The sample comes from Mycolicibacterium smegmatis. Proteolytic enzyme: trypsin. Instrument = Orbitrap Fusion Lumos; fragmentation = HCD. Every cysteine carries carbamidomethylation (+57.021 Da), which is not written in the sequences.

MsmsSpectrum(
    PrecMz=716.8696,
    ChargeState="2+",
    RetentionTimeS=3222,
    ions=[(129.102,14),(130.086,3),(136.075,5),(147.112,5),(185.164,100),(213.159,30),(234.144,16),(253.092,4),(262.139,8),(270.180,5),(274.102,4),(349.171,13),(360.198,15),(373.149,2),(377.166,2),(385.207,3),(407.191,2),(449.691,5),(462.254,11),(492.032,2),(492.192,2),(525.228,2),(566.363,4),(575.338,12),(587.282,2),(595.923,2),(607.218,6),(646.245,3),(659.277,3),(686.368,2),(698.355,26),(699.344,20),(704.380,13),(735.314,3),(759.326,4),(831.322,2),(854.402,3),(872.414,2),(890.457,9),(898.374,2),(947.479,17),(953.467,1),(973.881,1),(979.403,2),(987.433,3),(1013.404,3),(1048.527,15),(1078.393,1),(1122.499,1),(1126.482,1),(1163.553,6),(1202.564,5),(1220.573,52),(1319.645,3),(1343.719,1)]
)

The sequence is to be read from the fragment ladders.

Given a precursor m/z of 716.8696 and a charge of 2+, the neutral mass equals 1431.725 Da.

The y ions, taken from the C-terminus, build up from water plus a proton (19.018):
y1 147.112: +128.094 = K
y2 234.144: +87.032 = S
y3 349.171: +115.027 = D
y4 462.254: +113.083 = L/I
y5 575.338: +113.084 = L/I
y6 704.380: +129.042 = E
y7 890.457: +186.077 = W
y8 947.479: +57.022 = G
y9 1048.527: +101.048 = T
y10 1163.553: +115.026 = D
y11 1220.573: +57.020 = G
y12 1319.645: +99.072 = V
From the final y ion to the full peptide (MH+): 113.09 = L/I

b series, reading in from the N-terminus, initial value a proton (1.007):
b2 213.159: +212.152 = perhaps L/I + V (order unknown)
b3 270.180: +57.021 = G
b4 385.207: +115.027 = D

Result: LVGDTGWELLDSK, 1431.725 Da (calculated). Caveat: nothing in these steps tells L from I.

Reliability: near certain, 99%
Annotated peaks:
y1-H2O: 129.10
y1-NH3: 130.09
y1: 147.11
a2: 185.16
b2: 213.16
y2: 234.14
b3: 270.18
int(GDT): 274.10
y3: 349.17
int(GWE): 373.15
b4: 385.21
y4: 462.25
y5: 575.34
y6-H2O: 686.37
y6: 704.38
y7: 890.46
y8: 947.48
b9-H2O: 953.47
y9: 1048.53
y10: 1163.55
y11-H2O: 1202.56
y11: 1220.57
y12: 1319.65